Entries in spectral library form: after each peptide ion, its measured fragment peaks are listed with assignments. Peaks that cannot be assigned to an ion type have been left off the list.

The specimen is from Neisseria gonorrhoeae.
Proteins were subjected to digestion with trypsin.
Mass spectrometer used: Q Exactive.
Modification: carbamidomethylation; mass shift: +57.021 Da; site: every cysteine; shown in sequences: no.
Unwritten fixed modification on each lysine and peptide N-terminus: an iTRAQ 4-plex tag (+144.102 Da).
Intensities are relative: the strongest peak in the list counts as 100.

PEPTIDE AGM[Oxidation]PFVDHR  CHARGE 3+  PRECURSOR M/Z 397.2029
[
mz 110.072 intens 82 <immonium H>,
mz 120.081 intens 74 <immonium F>,
mz 145.109 intens 42 <tag ion>,
mz 158.093 intens 29 <y1-NH3>,
mz 175.119 intens 72 <y1>,
mz 273.168 intens 49 <b2>,
mz 312.177 intens 98 <y2>,
mz 356.204 intens 39 <b3-CH4SO>,
mz 420.204 intens 100 <b3>
]
Confidence in the match: 95%

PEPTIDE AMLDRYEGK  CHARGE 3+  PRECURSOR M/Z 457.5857
[
mz 136.076 intens 53 <immonium Y>,
mz 145.109 intens 60 <tag ion>,
mz 188.152 intens 17 <a1>,
mz 216.148 intens 19 <b1>,
mz 291.216 intens 100 <y1>,
mz 347.188 intens 16 <b2>,
mz 348.238 intens 78 <y2>,
mz 459.273 intens 24 <y3-H2O>,
mz 477.288 intens 24 <y3>,
mz 575.302 intens 22 <b4>,
mz 640.340 intens 26 <y4>,
mz 714.382 intens 18 <b5-NH3>,
mz 796.446 intens 60 <y5>,
mz 1155.594 intens 32 <y8>
]
Confidence in the match: 90%

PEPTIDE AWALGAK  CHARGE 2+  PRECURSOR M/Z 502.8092
[
mz 145.109 intens 41 <tag ion>,
mz 159.091 intens 10 <immonium W>,
mz 188.151 intens 38 <a1>,
mz 216.146 intens 43 <b1>,
mz 230.128 intens 8 <internal WA-CO>,
mz 242.149 intens 5 <internal ALG>,
mz 258.123 intens 18 <internal WA>,
mz 291.214 intens 74 <y1>,
mz 362.251 intens 38 <y2>,
mz 374.231 intens 8 <a2>,
mz 402.224 intens 23 <b2>,
mz 419.273 intens 100 <y3>,
mz 445.267 intens 7 <a3>,
mz 473.262 intens 54 <b3>,
mz 532.357 intens 76 <y4>,
mz 558.350 intens 3 <a4>,
mz 586.345 intens 10 <b4>,
mz 603.393 intens 65 <y5>,
mz 643.365 intens 7 <b5>,
mz 789.472 intens 46 <y6>,
mz 1004.611 intens 65 <p>
]
Confidence in the match: 99%

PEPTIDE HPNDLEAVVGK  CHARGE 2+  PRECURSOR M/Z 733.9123
[
mz 145.109 intens 39 <tag ion>,
mz 212.103 intens 7 <internal PN>,
mz 254.174 intens 9 <a1>,
mz 274.187 intens 16 <y1-NH3>,
mz 282.169 intens 22 <b1>,
mz 291.215 intens 26 <y1>,
mz 327.130 intens 32 <internal PND>,
mz 348.237 intens 48 <y2>,
mz 440.214 intens 11 <internal PNDL>,
mz 447.305 intens 44 <y3>,
mz 546.375 intens 20 <y4>,
mz 569.257 intens 19 <internal PNDLE>,
mz 608.293 intens 10 <b4>,
mz 617.411 intens 26 <y5>,
mz 640.292 intens 29 <internal PNDLEA>,
mz 746.452 intens 10 <y6>,
mz 850.415 intens 6 <b6>,
mz 859.540 intens 16 <y7>,
mz 921.455 intens 9 <b7>,
mz 974.563 intens 7 <y8>,
mz 1071.580 intens 5 <y9-NH3>,
mz 1088.602 intens 14 <y9>,
mz 1185.661 intens 100 <y10>
]
Confidence in the match: 99%